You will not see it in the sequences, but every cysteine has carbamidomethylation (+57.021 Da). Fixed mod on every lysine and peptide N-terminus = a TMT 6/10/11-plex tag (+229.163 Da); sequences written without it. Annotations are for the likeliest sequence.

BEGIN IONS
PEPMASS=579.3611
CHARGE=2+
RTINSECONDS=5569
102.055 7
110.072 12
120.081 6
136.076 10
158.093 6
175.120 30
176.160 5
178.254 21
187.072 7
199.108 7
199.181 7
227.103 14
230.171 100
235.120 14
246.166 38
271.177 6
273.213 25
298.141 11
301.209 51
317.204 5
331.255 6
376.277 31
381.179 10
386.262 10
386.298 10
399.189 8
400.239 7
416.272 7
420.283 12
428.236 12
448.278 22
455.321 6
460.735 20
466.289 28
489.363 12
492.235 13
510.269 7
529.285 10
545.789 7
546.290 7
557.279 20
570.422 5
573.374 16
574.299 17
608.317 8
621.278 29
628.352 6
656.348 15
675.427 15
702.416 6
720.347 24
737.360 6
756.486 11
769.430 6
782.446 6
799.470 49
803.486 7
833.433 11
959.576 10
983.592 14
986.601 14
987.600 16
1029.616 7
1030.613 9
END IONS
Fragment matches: none
Call: none found
Measured neutral mass: 1156.708 Da

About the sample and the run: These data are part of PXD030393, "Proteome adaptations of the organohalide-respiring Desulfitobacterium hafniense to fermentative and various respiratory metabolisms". The origin of the sample is Desulfitobacterium hafniense DCB-2. The sample: strain: DCB-2; material: cells; extract: OFF-Gel peptide fraction; fraction: 03. Digestion enzyme: trypsin. The instrument in this experiment was Orbitrap Fusion Lumos; ions were fragmented by HCD.